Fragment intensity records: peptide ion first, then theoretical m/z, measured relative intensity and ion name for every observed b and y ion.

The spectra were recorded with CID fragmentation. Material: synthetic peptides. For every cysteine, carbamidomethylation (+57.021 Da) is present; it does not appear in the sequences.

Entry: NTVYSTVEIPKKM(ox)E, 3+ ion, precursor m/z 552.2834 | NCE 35
212.099 / 1 = y3++
216.098 / 9 = b2
276.147 / 1 = y4++
295.096 / 1 = y2
315.166 / 7 = b3
324.673 / 3 = y5++
381.215 / 11 = y6++
423.191 / 1 = y3
445.736 / 1 = y7++
478.230 / 3 = b4
495.270 / 3 = y8++
551.286 / 1 = y4
565.262 / 1 = b5
589.310 / 11 = y10++
616.830 / 1 = b11++
648.339 / 7 = y5
666.309 / 1 = b6
670.842 / 83 = y11++
720.376 / 100 = y12++
754.395 / 3 = b13++
761.423 / 1 = y6
765.378 / 1 = b7
770.900 / 2 = y13++
890.465 / 1 = y7
894.420 / 1 = b8
989.534 / 1 = y8
1007.504 / 1 = b9
1090.581 / 1 = y9
1104.557 / 1 = b10

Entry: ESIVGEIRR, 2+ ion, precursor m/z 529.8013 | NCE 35
175.119 / 20 = y1
217.082 / 4 = b2
287.177 / 2 = y4++
315.688 / 7 = y5++
330.166 / 7 = b3
331.220 / 3 = y2
365.222 / 15 = y6++
421.764 / 15 = y7++
429.234 / 2 = b4
444.304 / 25 = y3
465.280 / 100 = y8++
486.256 / 1 = b5
573.347 / 4 = y4
615.298 / 3 = b6
630.368 / 21 = y5
728.383 / 1 = b7
729.437 / 10 = y6
842.521 / 1 = y7
884.484 / 26 = b8
929.553 / 1 = y8

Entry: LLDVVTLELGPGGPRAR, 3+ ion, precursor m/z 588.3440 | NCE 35
175.119 / 1 = y1
227.175 / 7 = b2
246.156 / 1 = y2
250.159 / 1 = y4++
278.669 / 2 = y5++
307.180 / 1 = y6++
342.202 / 7 = b3
355.706 / 10 = y7++
384.217 / 21 = y8++
402.257 / 1 = y3
441.271 / 13 = b4
505.281 / 9 = y10++
540.339 / 7 = b5
556.331 / 1 = y5
561.823 / 13 = y11++
612.346 / 39 = y12++
613.353 / 3 = y6
641.387 / 3 = b6
661.881 / 50 = y13++
710.406 / 1 = y7
711.415 / 9 = y14++
754.471 / 2 = b7
767.427 / 1 = y8
768.928 / 100 = y15++
825.470 / 8 = y16++
880.511 / 1 = y9
883.513 / 2 = b8
996.598 / 3 = b9
1053.619 / 2 = b10
1207.693 / 1 = b12
1264.715 / 1 = b13

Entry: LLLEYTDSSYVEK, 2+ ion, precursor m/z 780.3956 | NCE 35
227.175 / 7 = b2
276.155 / 5 = y2
340.259 / 10 = b3
375.224 / 7 = y3
414.193 / 1 = y7++
464.717 / 1 = y8++
469.302 / 15 = b4
538.287 / 12 = y4
546.248 / 3 = y9++
610.770 / 1 = y10++
625.319 / 13 = y5
632.365 / 16 = b5
667.312 / 44 = y11++
712.351 / 20 = y6
723.854 / 6 = y12++
733.413 / 10 = b6
827.378 / 43 = y7
848.440 / 8 = b7
928.426 / 85 = y8
935.472 / 5 = b8
1022.504 / 5 = b9
1091.489 / 100 = y9
1185.567 / 4 = b10
1220.532 / 51 = y10
1284.636 / 8 = b11
1333.616 / 43 = y11
1413.678 / 5 = b12
1446.700 / 1 = y12

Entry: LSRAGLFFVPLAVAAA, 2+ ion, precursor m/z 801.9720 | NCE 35
232.129 / 1 = y3
331.198 / 2 = y4
357.224 / 1 = b3
402.235 / 2 = y5
428.262 / 1 = b4
485.283 / 2 = b5
496.290 / 1 = b9++
515.319 / 1 = y6
544.816 / 1 = b10++
598.367 / 17 = b6
601.358 / 4 = b11++
612.372 / 59 = y7
636.877 / 32 = b12++
686.411 / 30 = b13++
711.440 / 12 = y8
721.930 / 95 = b14++
745.430 / 6 = y15++
745.436 / 6 = b7
757.448 / 100 = b15++
858.508 / 3 = y9
892.504 / 15 = b8
991.572 / 100 = b9
1005.577 / 4 = y10
1088.625 / 2 = b10
1118.661 / 1 = y11
1175.682 / 1 = y12
1201.709 / 6 = b11
1246.719 / 1 = y13
1272.746 / 12 = b12
1371.815 / 10 = b13
1402.821 / 1 = y14
1442.852 / 1 = b14
1489.853 / 1 = y15

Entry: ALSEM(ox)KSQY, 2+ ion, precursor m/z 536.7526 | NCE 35
182.081 / 29 = y1
185.128 / 22 = b2
263.137 / 1 = y4++
272.160 / 7 = b3
310.140 / 9 = y2
336.655 / 1 = y5++
382.186 / 3 = b7++
397.172 / 6 = y3
401.176 / 10 = y6++
401.203 / 10 = b4
444.692 / 100 = y7++
446.216 / 72 = b8++
501.234 / 11 = y8++
525.267 / 9 = y4
548.238 / 5 = b5
672.302 / 24 = y5
676.333 / 7 = b6
763.365 / 18 = b7
801.345 / 13 = y6
888.377 / 83 = y7
891.424 / 64 = b8
1001.461 / 1 = y8

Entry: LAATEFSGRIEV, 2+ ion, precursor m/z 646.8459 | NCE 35
185.128 / 2 = b2
247.129 / 4 = y2
256.166 / 2 = b3
357.213 / 3 = b4
360.213 / 5 = y3
404.222 / 1 = y7++
467.243 / 9 = b9++
486.256 / 10 = b5
516.314 / 7 = y4
519.267 / 4 = y9++
523.785 / 11 = b10++
554.785 / 15 = y10++
573.336 / 25 = y5
588.306 / 100 = b11++
590.304 / 8 = y11++
633.324 / 8 = b6
660.367 / 18 = y6
720.356 / 6 = b7
777.378 / 1 = b8
807.436 / 32 = y7
933.479 / 18 = b9
936.479 / 13 = y8
1037.526 / 10 = y9
1046.563 / 40 = b10
1108.563 / 7 = y10
1175.605 / 2 = b11
1179.600 / 1 = y11

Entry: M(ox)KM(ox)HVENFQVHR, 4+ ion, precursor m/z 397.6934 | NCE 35
138.572 / 1 = b2++
156.593 / 8 = y2++
175.119 / 25 = y1
180.440 / 2 = y4+++
187.415 / 1 = b4+++
206.127 / 8 = y3++
212.090 / 5 = b3++
220.438 / 2 = b5+++
229.463 / 5 = y5+++
263.453 / 2 = b6+++
267.477 / 4 = y6+++
270.156 / 6 = y4++
276.138 / 9 = b2
280.620 / 12 = b4++
301.467 / 3 = b7+++
310.491 / 2 = y7+++
312.178 / 68 = y2
330.154 / 27 = b5++
343.514 / 38 = y8+++
343.690 / 38 = y5++
350.490 / 17 = b8+++
389.200 / 60 = y9+++
394.675 / 1 = b6++
400.712 / 5 = y6++
411.246 / 100 = y3
423.173 / 10 = b3
426.199 / 8 = b10+++
438.212 / 20 = y10+++
451.697 / 65 = b7++
465.233 / 45 = y7++
471.885 / 12 = b11+++
480.910 / 28 = y11+++
514.767 / 27 = y8++
525.231 / 57 = b8++
539.305 / 24 = y4
560.232 / 37 = b4
583.297 / 4 = y9++
589.260 / 43 = b9++
638.794 / 7 = b10++
656.814 / 1 = y10++
659.300 / 1 = b5
686.373 / 3 = y5
707.324 / 1 = b11++
720.862 / 1 = y11++
788.343 / 1 = b6
800.416 / 1 = y6
902.386 / 1 = b7
1049.454 / 1 = b8

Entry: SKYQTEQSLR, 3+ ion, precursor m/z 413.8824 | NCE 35
144.605 / 1 = y2++
175.119 / 3 = y1
188.121 / 1 = y3++
190.102 / 1 = b3++
216.134 / 20 = b2
252.150 / 8 = y4++
254.132 / 1 = b4++
288.203 / 5 = y2
304.656 / 6 = b5++
316.672 / 3 = y5++
367.196 / 16 = y6++
369.177 / 57 = b6++
375.235 / 30 = y3
379.198 / 2 = b3
431.225 / 2 = y7++
433.206 / 9 = b7++
476.722 / 3 = b8++
503.294 / 100 = y4
507.256 / 8 = b4
512.757 / 50 = y8++
533.264 / 1 = b9++
576.804 / 2 = y9++
608.304 / 4 = b5
632.336 / 7 = y5
733.384 / 2 = y6
737.346 / 4 = b6
861.442 / 1 = y7
865.405 / 1 = b7
952.437 / 1 = b8

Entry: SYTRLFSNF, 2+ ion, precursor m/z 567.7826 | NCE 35
166.086 / 24 = y1
251.103 / 18 = b2
280.129 / 33 = y2
311.171 / 8 = b5++
352.150 / 8 = b3
367.161 / 95 = y3
384.706 / 4 = b6++
392.211 / 1 = y6++
428.222 / 4 = b7++
508.251 / 24 = b4
514.230 / 36 = y4
524.267 / 12 = y8++
621.336 / 40 = b5
627.314 / 13 = y5
768.404 / 100 = b6
783.415 / 6 = y6
855.436 / 25 = b7
884.462 / 23 = y7
969.479 / 10 = b8
1047.526 / 1 = y8

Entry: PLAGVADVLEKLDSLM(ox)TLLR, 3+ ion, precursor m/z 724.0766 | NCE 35
211.144 / 2 = b2
282.181 / 5 = b3
288.203 / 4 = y2
325.189 / 1 = y5++
339.203 / 2 = b4
401.287 / 2 = y3
425.247 / 1 = y7++
438.271 / 5 = b5
482.760 / 1 = y8++
502.335 / 5 = y4
509.308 / 3 = b6
539.302 / 1 = y9++
547.316 / 2 = b11++
603.350 / 6 = y10++
603.858 / 6 = b12++
624.335 / 6 = b7
649.370 / 9 = y5
661.372 / 10 = b13++
667.871 / 4 = y11++
761.430 / 2 = b15++
762.454 / 3 = y6
773.947 / 8 = y13++
831.461 / 7 = y14++
834.948 / 2 = b16++
836.488 / 3 = b9
849.486 / 9 = y7
866.979 / 30 = y15++
885.471 / 2 = b17++
916.514 / 7 = y16++
942.013 / 4 = b18++
945.024 / 27 = y17++
964.513 / 14 = y8
965.530 / 11 = b10
980.543 / 100 = y18++
998.555 / 4 = b19++
1037.085 / 12 = y19++
1077.597 / 5 = y9
1093.625 / 3 = b11
1205.692 / 2 = y10
1206.709 / 1 = b12
1321.736 / 1 = b13
1334.735 / 1 = y11
1408.768 / 1 = b14
1447.819 / 1 = y12
1521.852 / 1 = b15
1546.887 / 1 = y13
1661.914 / 1 = y14

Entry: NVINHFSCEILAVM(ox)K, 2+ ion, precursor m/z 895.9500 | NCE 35
294.148 / 17 = y2
327.203 / 6 = b3
393.217 / 20 = y3
441.246 / 2 = b4
464.254 / 26 = y4
490.251 / 3 = y8++
551.243 / 16 = b9++
577.338 / 25 = y5
578.305 / 26 = b5
607.785 / 13 = b10++
664.327 / 14 = b11++
675.831 / 34 = y11++
690.422 / 20 = y6
699.845 / 37 = b12++
725.373 / 50 = b6
732.852 / 48 = y12++
749.380 / 100 = b13++
789.394 / 61 = y13++
812.405 / 29 = b7
819.464 / 9 = y7
822.897 / 11 = b14++
838.929 / 31 = y14++
972.436 / 6 = b8
979.495 / 19 = y8
1066.527 / 65 = y9
1101.478 / 18 = b9
1213.596 / 60 = y10
1214.562 / 60 = b10
1327.646 / 60 = b11
1350.654 / 48 = y11
1398.683 / 51 = b12
1464.697 / 31 = y12
1497.752 / 64 = b13
1577.781 / 5 = y13
1644.787 / 10 = b14

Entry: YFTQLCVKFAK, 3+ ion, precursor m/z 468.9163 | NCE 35
147.113 / 1 = y1
183.113 / 1 = y3++
218.150 / 1 = y2
247.160 / 1 = y4++
311.139 / 13 = b2
365.218 / 1 = y3
376.710 / 1 = y6++
412.187 / 1 = b3
433.252 / 4 = y7++
493.313 / 1 = y4
497.281 / 3 = y8++
540.245 / 1 = b4
547.805 / 100 = y9++
592.382 / 1 = y5
594.299 / 1 = b9++
621.339 / 11 = y10++
629.818 / 1 = b10++
653.329 / 1 = b5
752.412 / 1 = y6
813.360 / 1 = b6
865.496 / 1 = y7
912.428 / 1 = b7
993.555 / 1 = y8
1040.523 / 1 = b8
1094.603 / 1 = y9

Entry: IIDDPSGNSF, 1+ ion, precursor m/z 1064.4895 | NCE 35
342.202 / 1 = b3
367.161 / 1 = y3
424.183 / 1 = y4
457.229 / 3 = b4
511.215 / 2 = y5
554.282 / 3 = b5
608.267 / 100 = y6
641.314 / 10 = b6
698.336 / 12 = b7
723.294 / 25 = y7
812.378 / 50 = b8
838.321 / 14 = y8
899.411 / 60 = b9
951.405 / 2 = y9